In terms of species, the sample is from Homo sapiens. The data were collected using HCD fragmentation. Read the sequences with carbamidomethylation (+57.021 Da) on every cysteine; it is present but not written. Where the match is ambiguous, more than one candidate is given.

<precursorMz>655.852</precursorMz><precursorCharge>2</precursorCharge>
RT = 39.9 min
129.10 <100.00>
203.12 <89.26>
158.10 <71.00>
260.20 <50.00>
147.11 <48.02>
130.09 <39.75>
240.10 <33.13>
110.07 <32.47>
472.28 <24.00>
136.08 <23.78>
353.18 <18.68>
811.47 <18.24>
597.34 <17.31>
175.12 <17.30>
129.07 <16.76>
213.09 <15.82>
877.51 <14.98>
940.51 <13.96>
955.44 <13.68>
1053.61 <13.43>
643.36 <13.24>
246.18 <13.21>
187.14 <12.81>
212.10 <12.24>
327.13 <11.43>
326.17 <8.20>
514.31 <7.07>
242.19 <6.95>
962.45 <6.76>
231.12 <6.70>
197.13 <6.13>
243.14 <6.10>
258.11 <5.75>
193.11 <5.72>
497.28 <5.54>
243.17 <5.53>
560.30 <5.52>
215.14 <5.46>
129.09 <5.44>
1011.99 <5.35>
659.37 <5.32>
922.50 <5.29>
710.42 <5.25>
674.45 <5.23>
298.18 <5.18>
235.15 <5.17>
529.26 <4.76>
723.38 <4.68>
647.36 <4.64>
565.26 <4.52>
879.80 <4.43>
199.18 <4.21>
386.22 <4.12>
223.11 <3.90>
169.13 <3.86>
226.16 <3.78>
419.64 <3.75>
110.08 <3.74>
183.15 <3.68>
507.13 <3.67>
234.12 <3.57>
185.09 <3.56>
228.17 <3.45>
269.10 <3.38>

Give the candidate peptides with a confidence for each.
EQLETLHEALK [99%]

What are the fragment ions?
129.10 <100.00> y1-H2O
203.12 <89.26> unknown
158.10 <71.00> unknown
260.20 <50.00> y2
147.11 <48.02> y1
130.09 <39.75> y1-NH3
240.10 <33.13> b2-H2O
110.07 <32.47> immonium H
472.28 <24.00> unknown
136.08 <23.78> unknown
353.18 <18.68> b3-H2O
811.47 <18.24> y7
597.34 <17.31> y5
175.12 <17.30> unknown
129.07 <16.76> unknown
213.09 <15.82> unknown
877.51 <14.98> unknown
940.51 <13.96> y8
955.44 <13.68> unknown
1053.61 <13.43> y9
643.36 <13.24> unknown
246.18 <13.21> unknown
187.14 <12.81> unknown
212.10 <12.24> unknown
327.13 <11.43> unknown
326.17 <8.20> unknown
514.31 <7.07> unknown
242.19 <6.95> y2-H2O
962.45 <6.76> unknown
231.12 <6.70> unknown
197.13 <6.13> unknown
243.14 <6.10> unknown
258.11 <5.75> b2
193.11 <5.72> unknown
497.28 <5.54> unknown
243.17 <5.53> y2-NH3
560.30 <5.52> unknown
215.14 <5.46> unknown
129.09 <5.44> unknown
1011.99 <5.35> unknown
659.37 <5.32> unknown
922.50 <5.29> y8-H2O
710.42 <5.25> y6
674.45 <5.23> unknown
298.18 <5.18> unknown
235.15 <5.17> unknown
529.26 <4.76> unknown
723.38 <4.68> unknown
647.36 <4.64> unknown
565.26 <4.52> unknown
879.80 <4.43> unknown
199.18 <4.21> unknown
386.22 <4.12> unknown
223.11 <3.90> unknown
169.13 <3.86> unknown
226.16 <3.78> unknown
419.64 <3.75> unknown
110.08 <3.74> unknown
183.15 <3.68> unknown
507.13 <3.67> unknown
234.12 <3.57> unknown
185.09 <3.56> unknown
228.17 <3.45> unknown
269.10 <3.38> unknown

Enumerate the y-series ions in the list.
y1, y2, y5, y6, y7, y8 and y9.

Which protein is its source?
N-chimaerin (CHN1, P15882), residues 374 to 384.

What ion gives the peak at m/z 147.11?
m/z 147.11 is due to y1, that is, the last residue (K), charge 1+.

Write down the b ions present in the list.
b2.